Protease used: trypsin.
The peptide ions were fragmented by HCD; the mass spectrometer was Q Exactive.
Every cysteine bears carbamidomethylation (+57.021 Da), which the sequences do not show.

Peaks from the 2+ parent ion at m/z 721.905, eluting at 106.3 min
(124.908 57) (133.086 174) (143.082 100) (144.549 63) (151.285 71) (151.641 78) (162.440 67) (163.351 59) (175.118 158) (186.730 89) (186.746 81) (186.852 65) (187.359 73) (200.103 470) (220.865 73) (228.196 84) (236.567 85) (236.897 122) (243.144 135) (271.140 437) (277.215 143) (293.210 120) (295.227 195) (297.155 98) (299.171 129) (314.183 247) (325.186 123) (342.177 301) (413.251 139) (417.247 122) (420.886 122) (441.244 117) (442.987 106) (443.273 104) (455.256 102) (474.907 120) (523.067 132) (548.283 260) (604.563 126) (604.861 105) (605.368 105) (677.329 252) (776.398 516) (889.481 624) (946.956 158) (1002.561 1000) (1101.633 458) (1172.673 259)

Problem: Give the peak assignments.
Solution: 175.118 [y1] | 417.247 [y3] | 548.283 [y4] | 677.329 [y5] | 776.398 [y6] | 889.481 [y7] | 1002.561 [y8] | 1101.633 [y9] | 1172.673 [y10] | 143.082 [b2] | 200.103 [b3] | 271.140 [b4] | 342.177 [b5] | 441.244 [b6] | 243.144 [a4] | 314.183 [a5] | 413.251 [a6] | 299.171 [GAAV internal]

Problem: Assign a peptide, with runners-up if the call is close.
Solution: AAGAAVLLVEMLER, probability 99%

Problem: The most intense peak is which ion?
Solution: The ion y8 gives the peak at m/z 1002.561; it corresponds to the last 8 residues (LLVEMLER), charge 1+.

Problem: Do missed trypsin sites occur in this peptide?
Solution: Count: 0.